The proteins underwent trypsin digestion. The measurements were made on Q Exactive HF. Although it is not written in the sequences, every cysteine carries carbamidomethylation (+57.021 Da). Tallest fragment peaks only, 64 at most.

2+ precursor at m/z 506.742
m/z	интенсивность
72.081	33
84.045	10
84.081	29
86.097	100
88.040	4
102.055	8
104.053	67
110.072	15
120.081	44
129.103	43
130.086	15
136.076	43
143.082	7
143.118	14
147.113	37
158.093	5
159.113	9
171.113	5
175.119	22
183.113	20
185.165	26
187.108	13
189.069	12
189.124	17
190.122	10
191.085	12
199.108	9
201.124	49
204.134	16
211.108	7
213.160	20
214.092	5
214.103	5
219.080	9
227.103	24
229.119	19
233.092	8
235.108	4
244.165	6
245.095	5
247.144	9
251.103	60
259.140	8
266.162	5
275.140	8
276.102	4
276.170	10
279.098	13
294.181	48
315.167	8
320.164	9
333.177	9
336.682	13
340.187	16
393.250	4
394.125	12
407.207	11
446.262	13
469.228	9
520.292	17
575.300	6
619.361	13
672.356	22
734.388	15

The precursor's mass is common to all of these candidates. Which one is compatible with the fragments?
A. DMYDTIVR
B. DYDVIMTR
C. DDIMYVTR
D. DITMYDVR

B: DYDVIMTR. The counts of b and y ions that match are 1 for A, 8 for B, 2 for C and 2 for D.

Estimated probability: 0.99
Peaks accounted for:
72.081 → imm. V
86.097 → imm. L/I
88.040 → a1+
104.053 → imm. M
136.076 → imm. Y
158.093 → y1-NH3+
175.119 → y1+
251.103 → a2+
259.140 → y2-NH3+
276.170 → y2+
279.098 → b2+
394.125 → b3+
407.207 → y3+
520.292 → y4+
619.361 → y5+
734.388 → y6+